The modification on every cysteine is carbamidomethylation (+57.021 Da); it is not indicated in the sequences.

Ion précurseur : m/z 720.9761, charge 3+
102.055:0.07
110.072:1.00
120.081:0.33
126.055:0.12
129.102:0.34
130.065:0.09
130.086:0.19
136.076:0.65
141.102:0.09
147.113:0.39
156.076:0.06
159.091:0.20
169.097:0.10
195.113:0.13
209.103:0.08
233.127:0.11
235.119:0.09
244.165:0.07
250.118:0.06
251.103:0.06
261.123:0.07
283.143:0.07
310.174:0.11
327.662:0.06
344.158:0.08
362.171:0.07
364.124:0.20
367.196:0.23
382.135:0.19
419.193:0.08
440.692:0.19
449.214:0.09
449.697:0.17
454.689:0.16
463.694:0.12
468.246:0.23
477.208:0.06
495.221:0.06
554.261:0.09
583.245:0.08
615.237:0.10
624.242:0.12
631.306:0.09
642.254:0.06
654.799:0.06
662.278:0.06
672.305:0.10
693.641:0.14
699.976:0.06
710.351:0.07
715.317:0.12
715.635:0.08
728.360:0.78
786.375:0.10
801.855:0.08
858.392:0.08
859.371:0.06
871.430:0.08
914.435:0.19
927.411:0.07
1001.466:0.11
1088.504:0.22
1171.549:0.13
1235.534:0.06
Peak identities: 147.113: y1; 310.174: y2; 367.196: y3; 468.246: y4; 631.306: y5; 728.360: y6; 914.435: y7; 1001.466: y8; 1088.504: y9; 1235.534: y10; 382.135: b3; 495.221: b4; 642.254: b5; 463.694: b7++; 624.242: b10++; 129.102: y1-H2O; 130.086: y1-NH3; 710.351: y6-H2O; 449.214: y7-NH3++; 364.124: b3-H2O; 477.208: b4-H2O; 454.689: b7-H2O++; 615.237: b10-H2O++; 102.055: a1; 233.127: int PY-CO; 261.123: int PY; 344.158: int PYT-H2O; 362.171: int PYT; 419.193: int PYTG; 110.072: Imm-H; 120.081: Imm-F; 136.076: Imm-Y; 159.091: Imm-W
Sequences that fit:
* EDHLM[Oxidation]FHM[Oxidation]SSWPYTGYK (0.99)
PTMs: oxidation on M5 and oxidation on M8; Elemental formula: C98H133N23O29S2; Calculated mass: 2159.9081 Da; Error: -0.8 ppm; Bond coverage: 13 of 16; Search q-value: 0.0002

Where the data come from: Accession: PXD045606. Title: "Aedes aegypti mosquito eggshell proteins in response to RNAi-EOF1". The sample was prepared from Aedes aegypti aegypti. Sample conditions: material: eggshell from mature ovarian follicles; extract: 6 M guanidine hydrochloride extraction, gel band; time: 4 days after blood meal. Proteins were proteolysed with trypsin. Spectra from Q Exactive Plus.